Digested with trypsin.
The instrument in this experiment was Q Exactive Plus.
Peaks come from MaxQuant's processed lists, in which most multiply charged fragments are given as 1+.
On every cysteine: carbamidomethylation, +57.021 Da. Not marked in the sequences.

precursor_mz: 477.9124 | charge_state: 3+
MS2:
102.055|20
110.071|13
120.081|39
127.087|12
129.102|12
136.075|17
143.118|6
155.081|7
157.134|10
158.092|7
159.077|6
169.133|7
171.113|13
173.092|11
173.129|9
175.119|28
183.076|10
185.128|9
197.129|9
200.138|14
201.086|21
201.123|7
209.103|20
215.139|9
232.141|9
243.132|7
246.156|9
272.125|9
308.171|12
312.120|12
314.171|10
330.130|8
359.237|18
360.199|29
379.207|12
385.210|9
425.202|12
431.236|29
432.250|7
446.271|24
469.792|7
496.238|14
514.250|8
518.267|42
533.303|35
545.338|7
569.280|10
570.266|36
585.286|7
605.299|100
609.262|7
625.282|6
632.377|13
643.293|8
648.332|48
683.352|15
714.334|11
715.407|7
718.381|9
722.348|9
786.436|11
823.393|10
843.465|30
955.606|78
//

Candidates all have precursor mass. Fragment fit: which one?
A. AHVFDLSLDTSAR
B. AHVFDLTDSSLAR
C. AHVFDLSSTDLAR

The peptide is AHVFDLTDSSLAR (B).

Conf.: confident, 99%
Fragment assignments: 110.071 (imm(H)), 120.081 (imm(F)), 158.092 (y_1-NH3), 175.119 (y_1), 209.103 (b_2), 246.156 (y_2), 308.171 (b_3), 359.237 (y_3), 446.271 (y_4), 533.303 (y_5), 570.266 (b_5), 648.332 (y_6), 683.352 (b_6)